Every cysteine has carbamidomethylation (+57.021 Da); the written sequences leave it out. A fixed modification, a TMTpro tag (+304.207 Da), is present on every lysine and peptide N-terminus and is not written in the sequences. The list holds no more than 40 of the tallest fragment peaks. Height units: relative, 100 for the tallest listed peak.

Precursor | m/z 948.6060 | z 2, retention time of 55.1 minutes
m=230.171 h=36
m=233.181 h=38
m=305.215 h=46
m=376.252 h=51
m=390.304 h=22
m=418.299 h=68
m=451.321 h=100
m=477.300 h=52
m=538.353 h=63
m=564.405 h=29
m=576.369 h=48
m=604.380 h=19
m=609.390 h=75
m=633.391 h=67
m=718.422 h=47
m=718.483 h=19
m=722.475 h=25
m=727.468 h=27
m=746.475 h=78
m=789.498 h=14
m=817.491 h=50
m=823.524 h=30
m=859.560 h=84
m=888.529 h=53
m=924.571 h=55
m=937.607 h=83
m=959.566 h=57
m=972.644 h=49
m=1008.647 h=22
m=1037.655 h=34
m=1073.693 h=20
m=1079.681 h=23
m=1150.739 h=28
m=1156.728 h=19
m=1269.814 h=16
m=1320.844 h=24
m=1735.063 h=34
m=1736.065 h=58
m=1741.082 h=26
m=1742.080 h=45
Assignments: 451.321: y1, 859.560: b6, 746.475: b5, 609.390: y3, 633.391: b4, 538.353: y2, 924.571: y6, 477.300: b2, 376.252: b1, 972.644: b7, 576.369: b3, 305.215: intact tag, 1037.655: y7, 823.524: y5, 1150.739: y8, 722.475: y4, 1320.844: y10, 1073.693: b8, 718.483: a5, 1156.728: b9-H2O, 1269.814: b10-H2O
Proposed peptide: ATVGILITTIASK
Match probability: 0.99
Runners-up: none found
Theoretical neutral mass: 1895.1952 Da
Error: +1.2 ppm
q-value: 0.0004
Protein's organism: Homo sapiens
Measured neutral mass: 1895.197 Da
Residues the ladder does not order: none
Likely also present: LWNVAAPLYLK, 2+, precursor 948.58. Ions: 564.405: y2, 604.380: b2, 718.422: b3, 727.468: y3, 817.491: b4, 888.529: b5, 937.607: y5, 959.566: b6, 1008.647: y6, 1079.681: y7

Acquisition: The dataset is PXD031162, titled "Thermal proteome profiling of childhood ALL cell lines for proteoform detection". Sample: Homo sapiens. Sample conditions: material: cells; health: childhood B cell precursor acute lymphoblastic leukemia; extract: soluble protein after heat treatment; fraction: 56. Enzymatic digestion was performed using trypsin. Which instrument and fragmentation? Q Exactive HF and HCD.